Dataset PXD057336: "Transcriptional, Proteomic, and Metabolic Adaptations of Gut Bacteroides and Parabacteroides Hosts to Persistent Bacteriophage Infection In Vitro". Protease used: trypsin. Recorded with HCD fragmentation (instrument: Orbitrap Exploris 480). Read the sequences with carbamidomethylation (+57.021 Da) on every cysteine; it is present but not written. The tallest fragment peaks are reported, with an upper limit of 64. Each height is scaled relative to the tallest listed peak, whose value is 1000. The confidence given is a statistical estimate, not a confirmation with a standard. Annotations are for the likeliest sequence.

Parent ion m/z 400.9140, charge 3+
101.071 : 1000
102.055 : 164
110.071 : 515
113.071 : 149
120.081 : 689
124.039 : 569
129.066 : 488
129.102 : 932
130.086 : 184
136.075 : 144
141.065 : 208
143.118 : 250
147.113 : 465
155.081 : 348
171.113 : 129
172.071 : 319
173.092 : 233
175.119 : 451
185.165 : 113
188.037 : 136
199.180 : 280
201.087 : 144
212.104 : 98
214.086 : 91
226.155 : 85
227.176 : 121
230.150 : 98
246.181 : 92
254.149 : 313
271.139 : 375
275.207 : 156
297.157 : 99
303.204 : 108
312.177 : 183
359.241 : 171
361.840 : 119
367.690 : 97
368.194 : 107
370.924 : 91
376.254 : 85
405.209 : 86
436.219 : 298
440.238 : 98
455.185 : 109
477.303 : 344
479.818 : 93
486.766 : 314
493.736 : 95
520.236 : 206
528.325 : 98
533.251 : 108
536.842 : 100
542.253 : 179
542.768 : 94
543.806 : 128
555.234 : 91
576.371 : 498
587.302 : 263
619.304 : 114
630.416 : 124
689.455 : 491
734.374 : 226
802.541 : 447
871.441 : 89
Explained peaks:
  147.113 y(1)
  275.207 y(2)
  376.254 y(3)
  477.303 y(4)
  576.371 y(5)
  689.455 y(6)
  802.541 y(7)
  479.818 y(9)(2+)
  536.842 y(10)(2+)
  129.066 b(2)
  129.102 y(1)-H2O
  130.086 y(1)-NH3
  230.150 y(4)-H2O(2+)
  528.325 y(10)-NH3(2+)
  101.071 a(2)
  271.139 internal NGV
Best candidate: GANGVILVTTKK
ID confidence: 0.95
Modifications: none | Monoisotopic mass: 1199.7238 Da | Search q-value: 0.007 | Precursor neutral mass: 1199.720 Da | Residues the ladder does not order: G1-A2, G4-V5